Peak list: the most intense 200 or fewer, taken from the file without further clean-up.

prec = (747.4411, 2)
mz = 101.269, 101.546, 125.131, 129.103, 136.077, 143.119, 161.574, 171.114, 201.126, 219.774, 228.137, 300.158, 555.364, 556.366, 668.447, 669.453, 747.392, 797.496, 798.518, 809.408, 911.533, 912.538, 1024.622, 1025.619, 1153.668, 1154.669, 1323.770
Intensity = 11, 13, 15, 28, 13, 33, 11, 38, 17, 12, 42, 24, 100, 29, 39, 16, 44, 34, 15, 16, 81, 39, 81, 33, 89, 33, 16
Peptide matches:
- GIGLELNELPVLAR | 99%
Calculated mass: 1492.8613 Da | Precursor mass error: +4.2 ppm | Cleavages seen: 8 of 13 | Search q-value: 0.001 | Protein: Xaa-Pro aminopeptidase (SAMN02745219_00185, A0A1M6ALP3) | Location: 328-341 | Peptide ends: one end was not made by the enzyme | Residues the ladder does not order: G1-I2, P10-R14
Peak assignments:
555.364  y5
668.447  y6
797.496  y7
911.533  y8
1024.622  y9
1153.668  y10
1323.770  y12
171.114  b2
228.137  b3
809.408  b8-NH3
143.119  a2
300.158  int GLE
556.366  y5 13C
669.453  y6 13C
912.538  y8 13C
1025.619  y9 13C
1154.669  y10 13C

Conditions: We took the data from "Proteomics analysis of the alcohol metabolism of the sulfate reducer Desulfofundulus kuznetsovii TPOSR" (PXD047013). The sample was sourced from Desulfofundulus sp. TPOSR. Experimental condition: strain: TPOSR (DSM 110707); genome: GCF_011393055.1; material: cells; treatment: methanol (20 mM) as electron donor; time: mid-exponential phase. Peptides were generated by digestion with trypsin. The measurements used Orbitrap Exploris 480 as the mass spectrometer and HCD for fragmentation.